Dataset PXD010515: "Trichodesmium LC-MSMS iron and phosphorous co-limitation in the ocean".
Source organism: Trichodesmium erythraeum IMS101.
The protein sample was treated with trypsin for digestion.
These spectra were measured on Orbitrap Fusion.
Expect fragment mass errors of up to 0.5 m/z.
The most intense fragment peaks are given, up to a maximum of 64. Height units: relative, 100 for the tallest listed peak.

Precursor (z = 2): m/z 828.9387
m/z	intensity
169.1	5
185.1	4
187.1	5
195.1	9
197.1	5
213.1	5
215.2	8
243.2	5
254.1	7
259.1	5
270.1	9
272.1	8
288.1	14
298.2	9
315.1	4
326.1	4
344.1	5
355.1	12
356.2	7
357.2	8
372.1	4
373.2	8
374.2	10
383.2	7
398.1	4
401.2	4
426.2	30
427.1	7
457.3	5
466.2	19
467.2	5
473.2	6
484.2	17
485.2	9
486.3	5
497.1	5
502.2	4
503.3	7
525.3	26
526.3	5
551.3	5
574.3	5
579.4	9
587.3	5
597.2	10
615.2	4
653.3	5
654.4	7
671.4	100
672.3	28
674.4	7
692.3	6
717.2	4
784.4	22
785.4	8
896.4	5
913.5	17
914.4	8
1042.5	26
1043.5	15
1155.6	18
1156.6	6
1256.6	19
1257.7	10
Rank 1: ETGLTLEEIPAEQVK
ID confidence: 99%
PTMs: none; Theoretical neutral mass: 1655.8618 Da; Precursor mass error: +0.6 ppm; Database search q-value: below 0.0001; Species: Trichodesmium erythraeum; Neutral mass: 1655.863 Da; Order not fixed by the main ion series: E1-G3, Q13-K15
Fragment annotation:
  671.4 y(6)
  672.3 y(6) M+1
  1042.5 y(9)
  784.4 y(7)
  1256.6 y(11)
  1155.6 y(10)
  913.5 y(8)
  484.2 b(5)-H2O
  1043.5 y(9) M+1
  288.1 b(3)
  374.2 y(3)
  1257.7 y(11) M+1
  597.2 b(6)-H2O
  270.1 b(3)-H2O
  373.2 a(4)
  785.4 y(7) M+1
  357.2 y(3)-NH3
  914.4 y(8) M+1
  503.3 y(4)
  654.4 y(6)-NH3
  383.2 b(4)-H2O
  1156.6 y(10) M+1
  213.1 b(2)-H2O
  896.4 y(8)-NH3
  653.3 y(6)-H2O
  457.3 y(8)++
  574.3 y(5)
  587.3 a(6)
  615.2 b(6)
  401.2 b(4)
  502.2 b(5)